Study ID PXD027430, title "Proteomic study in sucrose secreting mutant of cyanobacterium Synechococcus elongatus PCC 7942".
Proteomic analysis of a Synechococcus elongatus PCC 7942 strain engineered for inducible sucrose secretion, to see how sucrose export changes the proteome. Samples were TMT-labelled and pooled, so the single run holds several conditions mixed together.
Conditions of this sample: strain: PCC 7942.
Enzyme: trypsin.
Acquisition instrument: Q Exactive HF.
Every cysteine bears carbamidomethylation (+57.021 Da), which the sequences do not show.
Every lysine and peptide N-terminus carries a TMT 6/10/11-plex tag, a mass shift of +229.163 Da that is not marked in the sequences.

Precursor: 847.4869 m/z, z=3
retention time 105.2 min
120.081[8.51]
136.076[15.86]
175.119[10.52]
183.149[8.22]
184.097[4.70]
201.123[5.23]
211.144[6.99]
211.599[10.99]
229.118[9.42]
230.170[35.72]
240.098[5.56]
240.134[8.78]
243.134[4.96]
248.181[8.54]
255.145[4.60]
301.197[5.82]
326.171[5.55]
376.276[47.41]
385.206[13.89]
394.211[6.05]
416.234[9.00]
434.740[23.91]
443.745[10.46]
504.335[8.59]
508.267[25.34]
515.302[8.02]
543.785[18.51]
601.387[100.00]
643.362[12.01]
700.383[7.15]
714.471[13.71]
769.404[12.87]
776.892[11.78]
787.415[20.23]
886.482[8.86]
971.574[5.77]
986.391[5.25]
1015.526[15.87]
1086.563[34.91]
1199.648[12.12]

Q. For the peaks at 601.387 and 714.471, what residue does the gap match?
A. The distance between the peaks is 113.084, which fits the residue mass of leucine or isoleucine (L/I), 113.084.

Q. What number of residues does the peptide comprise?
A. The peptide is 20 residues long.

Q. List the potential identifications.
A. ADVQGSVEAILGSLEQLPQK - 99%

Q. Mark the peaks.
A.
internal LP-CO: 183.149
internal SL: 201.123
internal LP: 211.144
internal VE: 229.118
whole tag: 230.170
internal LE: 243.134
y3^2: 301.197
y1: 376.276
b2: 416.234
y2: 504.335
b3: 515.302
y3: 601.387
b4: 643.362
b5: 700.383
y4: 714.471
b6-H2O: 769.404
b6: 787.415
b7: 886.482
y6: 971.574
b8: 1015.526
b9: 1086.563
b10: 1199.648

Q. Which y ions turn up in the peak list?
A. y1, y2, y3, y4 and y6.

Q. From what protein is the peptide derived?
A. Translation initiation factor IF-2 (infB, Q31LL9), residues 835 to 854 (shared; other genes: 1).

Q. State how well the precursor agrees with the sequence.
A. Calculated m/z 847.4827 implies an error of +4.9 ppm.